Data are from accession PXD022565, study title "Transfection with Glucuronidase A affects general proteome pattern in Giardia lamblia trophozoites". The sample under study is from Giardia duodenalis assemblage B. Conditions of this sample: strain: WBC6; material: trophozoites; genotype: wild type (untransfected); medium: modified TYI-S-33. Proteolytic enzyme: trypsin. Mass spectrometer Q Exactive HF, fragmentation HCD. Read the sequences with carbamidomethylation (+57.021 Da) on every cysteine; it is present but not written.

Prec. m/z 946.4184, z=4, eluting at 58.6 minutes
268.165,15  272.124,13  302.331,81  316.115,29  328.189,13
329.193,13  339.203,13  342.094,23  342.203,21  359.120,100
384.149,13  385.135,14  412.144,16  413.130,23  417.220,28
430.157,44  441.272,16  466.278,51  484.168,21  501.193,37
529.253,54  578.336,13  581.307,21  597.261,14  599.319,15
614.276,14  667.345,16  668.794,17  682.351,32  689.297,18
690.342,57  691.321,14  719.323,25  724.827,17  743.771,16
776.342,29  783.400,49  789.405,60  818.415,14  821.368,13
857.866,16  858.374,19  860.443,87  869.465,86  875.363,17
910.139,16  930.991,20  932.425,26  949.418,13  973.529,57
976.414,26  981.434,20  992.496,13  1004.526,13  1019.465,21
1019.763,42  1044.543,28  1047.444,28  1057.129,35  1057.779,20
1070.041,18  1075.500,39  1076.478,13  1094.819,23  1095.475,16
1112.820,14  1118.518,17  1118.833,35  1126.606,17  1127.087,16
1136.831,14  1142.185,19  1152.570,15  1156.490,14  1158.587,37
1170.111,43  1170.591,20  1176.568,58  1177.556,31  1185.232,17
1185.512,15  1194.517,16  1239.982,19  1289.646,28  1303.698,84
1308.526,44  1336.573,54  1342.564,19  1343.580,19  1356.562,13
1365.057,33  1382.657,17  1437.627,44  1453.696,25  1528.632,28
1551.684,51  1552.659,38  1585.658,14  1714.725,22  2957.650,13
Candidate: NDEAALIDLVIHCSSEDWYNTCTEYTTDYKR (very high)
Modified residues: only the fixed ones; Molecular formula: C162H240N42O59S2; Calculated monoisotopic mass: 3781.6512 Da; Precursor mass error: -1.8 ppm; Explained intensity: 43%; Bonds covered: 18 of 30; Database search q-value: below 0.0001
Matched peaks:
272.124 → int EAA
316.115 → int DEA
328.189 → int DLV
342.094 → b3-NH3
342.203 → int LID
359.120 → b3
412.144 → b4-H2O
413.130 → b4-NH3
430.157 → b4
441.272 → int IDLV
466.278 → y3
484.168 → b5-NH3
501.193 → b5
529.253 → y8-H2O++
581.307 → y4
597.261 → b6-NH3
614.276 → b6
668.794 → y10++
682.351 → y5
719.323 → y11++
776.342 → y12++
783.400 → y6
857.866 → y13++
858.374 → y13++ iso1
1057.129 → y25+++
1075.500 → y8
1094.819 → y26+++
1118.518 → y27+++
1142.185 → y28+++
1176.568 → y9
1239.982 → y19++
1308.526 → y20++
1336.573 → y10
1356.562 → y21-NH3++
1365.057 → y21++
1437.627 → y11
1528.632 → y24++
1551.684 → y12
1714.725 → y13